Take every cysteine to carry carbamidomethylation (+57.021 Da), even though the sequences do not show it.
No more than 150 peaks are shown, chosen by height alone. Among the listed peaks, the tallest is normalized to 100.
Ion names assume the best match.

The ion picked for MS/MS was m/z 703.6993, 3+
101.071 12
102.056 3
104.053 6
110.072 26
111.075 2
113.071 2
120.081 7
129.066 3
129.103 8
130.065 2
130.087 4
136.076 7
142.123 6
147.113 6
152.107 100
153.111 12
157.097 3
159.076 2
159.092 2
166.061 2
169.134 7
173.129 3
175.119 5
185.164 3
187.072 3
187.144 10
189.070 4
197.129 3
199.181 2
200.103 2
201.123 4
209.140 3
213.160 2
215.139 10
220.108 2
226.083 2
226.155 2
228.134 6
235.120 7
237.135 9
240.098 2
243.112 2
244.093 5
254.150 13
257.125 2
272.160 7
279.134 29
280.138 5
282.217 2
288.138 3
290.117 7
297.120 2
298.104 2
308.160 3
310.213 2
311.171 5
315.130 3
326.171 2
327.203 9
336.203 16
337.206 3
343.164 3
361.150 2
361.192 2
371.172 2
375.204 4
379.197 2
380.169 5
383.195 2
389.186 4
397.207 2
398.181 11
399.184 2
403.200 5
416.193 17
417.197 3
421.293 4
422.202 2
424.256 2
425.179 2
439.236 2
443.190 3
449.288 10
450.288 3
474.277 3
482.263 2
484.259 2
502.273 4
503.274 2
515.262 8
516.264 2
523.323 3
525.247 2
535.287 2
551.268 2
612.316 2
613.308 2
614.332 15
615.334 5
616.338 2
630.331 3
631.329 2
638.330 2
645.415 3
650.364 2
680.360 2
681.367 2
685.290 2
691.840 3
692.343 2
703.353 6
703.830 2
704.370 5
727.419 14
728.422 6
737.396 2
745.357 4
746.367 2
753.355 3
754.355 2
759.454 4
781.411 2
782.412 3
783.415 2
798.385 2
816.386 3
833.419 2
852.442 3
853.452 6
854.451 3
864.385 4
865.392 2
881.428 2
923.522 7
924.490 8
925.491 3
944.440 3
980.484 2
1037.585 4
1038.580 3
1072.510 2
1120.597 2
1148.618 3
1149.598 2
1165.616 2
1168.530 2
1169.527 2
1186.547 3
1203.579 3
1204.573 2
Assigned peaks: 101.07 [immonium Q]; 104.05 [immonium M]; 110.07 [immonium H]; 111.08 [immonium H iso1]; 136.08 [immonium Y]; 187.14 [a2]; 197.13 [b2-H2O]; 215.14 [b2]; 254.15 [b3-H2O]; 272.16 [b3]; 279.13 [y2]; 280.14 [y2 iso1]; 288.14 [internal-GMV]; 290.12 [internal-TGM]; 315.13 [internal-QDA]; 336.20 [internal-VVH]; 337.21 [internal-VVH iso1]; 375.20 [a4]; 389.19 [internal-TGMV]; 398.18 [y3-H2O]; 399.18 [y3-H2O iso1]; 403.20 [b4]; 416.19 [y3]; 417.20 [y3 iso1]; 424.26 [internal-NK[Crotonyl]L]; 443.19 [internal-QDAQ]; 449.29 [internal-LVVH]; 450.29 [internal-LVVH iso1]; 474.28 [a5]; 484.26 [b5-H2O]; 502.27 [b5]; 503.27 [b5 iso1]; 515.26 [y4]; 516.26 [y4 iso1]; 523.32 [internal-NK[Crotonyl]LV]; 612.32 [b6-H2O]; 613.31 [b6-NH3]; 614.33 [y5]; 615.33 [y5 iso1]; 616.34 [y5 iso2]; 630.33 [b6]; 631.33 [b6 iso1]; 691.84 [b12++]; 692.34 [b12++ iso1]; 727.42 [y6]; 728.42 [y6 iso1]; 745.36 [b7]; 798.39 [b8-H2O]; 816.39 [b8]; 923.52 [y7]; 944.44 [b9]; 1037.59 [y8]; 1038.58 [y8 iso1]; 1072.51 [b10]; 1148.62 [y9-NH3]; 1165.62 [y9]; 1168.53 [b11-H2O]; 1169.53 [b11-H2O iso1]; 1186.55 [b11]
Rank 1: LTGMVQDAQQNK[Crotonyl]LVVHPY - good
Modifications: crotonylation on K12 | Calculated monoisotopic mass: 2108.0725 Da | Bonds covered: 15 of 17 | Precursor neutral mass: 2108.076 Da | Specificity: one end was not made by the enzyme

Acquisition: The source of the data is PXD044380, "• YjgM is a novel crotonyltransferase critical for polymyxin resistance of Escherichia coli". Biological source: Escherichia coli. The sample: material: whole-cell protein; genotype: wild type; extract: crotonyl-lysine peptide enrichment. Proteolysis: trypsin. Recorded with HCD fragmentation (instrument: Q Exactive).